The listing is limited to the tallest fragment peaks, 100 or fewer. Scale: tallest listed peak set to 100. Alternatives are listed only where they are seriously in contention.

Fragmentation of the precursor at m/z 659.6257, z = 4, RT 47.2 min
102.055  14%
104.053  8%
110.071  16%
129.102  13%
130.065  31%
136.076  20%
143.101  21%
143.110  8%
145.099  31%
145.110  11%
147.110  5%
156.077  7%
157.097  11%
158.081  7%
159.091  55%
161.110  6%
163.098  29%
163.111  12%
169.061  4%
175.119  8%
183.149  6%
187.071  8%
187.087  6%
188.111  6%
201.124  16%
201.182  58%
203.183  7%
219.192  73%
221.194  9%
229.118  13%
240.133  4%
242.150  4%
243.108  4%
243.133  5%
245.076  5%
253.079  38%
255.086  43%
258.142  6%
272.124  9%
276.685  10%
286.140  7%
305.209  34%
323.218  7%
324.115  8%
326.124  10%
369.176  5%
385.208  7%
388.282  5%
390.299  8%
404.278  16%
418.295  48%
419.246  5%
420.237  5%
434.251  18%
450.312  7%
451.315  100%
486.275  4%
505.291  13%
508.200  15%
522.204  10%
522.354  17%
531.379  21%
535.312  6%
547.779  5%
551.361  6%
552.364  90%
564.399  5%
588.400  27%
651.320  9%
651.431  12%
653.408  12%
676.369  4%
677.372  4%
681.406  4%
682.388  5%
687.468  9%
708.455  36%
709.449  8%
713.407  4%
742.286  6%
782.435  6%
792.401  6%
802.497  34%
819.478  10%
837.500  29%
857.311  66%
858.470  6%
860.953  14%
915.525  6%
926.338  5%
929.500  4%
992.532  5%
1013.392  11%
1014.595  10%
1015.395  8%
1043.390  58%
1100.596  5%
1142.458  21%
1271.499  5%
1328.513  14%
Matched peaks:
451.32 y1 +K(itraq8)
522.35 y2 +A
782.44 y4 +EM
929.50 y5 +F
681.41 y6^2 +K(itraq8)
860.95 y9^2 +N(deam)ED
418.30 b1 +(itraq8)-I
531.38 b2 +I
588.40 b3 +G
687.47 b4 +V
802.50 b5 +D
1100.60 y14-H2O^2
390.30 a1
102.06 immonium E
104.05 immonium M
305.21 tag ion
Likeliest peptide: (itraq8)-IIGVDIN(deam)EDK(itraq8)FEMAK(itraq8)
Probability: 0.90
Modified residues: an iTRAQ 8-plex tag on the N-terminus, deamidation on N7, an iTRAQ 8-plex tag on K10 and an iTRAQ 8-plex tag on K15 | Theoretical neutral mass: 2634.4707 Da | Precursor mass error: +1.1 ppm | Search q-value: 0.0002 | Source protein: S-(hydroxymethyl)glutathione dehydrogenase (C7M84_023832, A0A423U2Q9) | Location: 221-235 | Observed mass: 2634.474 Da | Order not fixed by the main ion series: N7-D9, E12-M13

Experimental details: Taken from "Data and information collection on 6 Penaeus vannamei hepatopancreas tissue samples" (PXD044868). The sample under study is from Penaeus vannamei. Sample conditions: material: hepatopancreas; treatment: white spot syndrome virus infection; time: 12 h post infection. Cleavage enzyme: trypsin. Spectra were acquired on Q Exactive HF.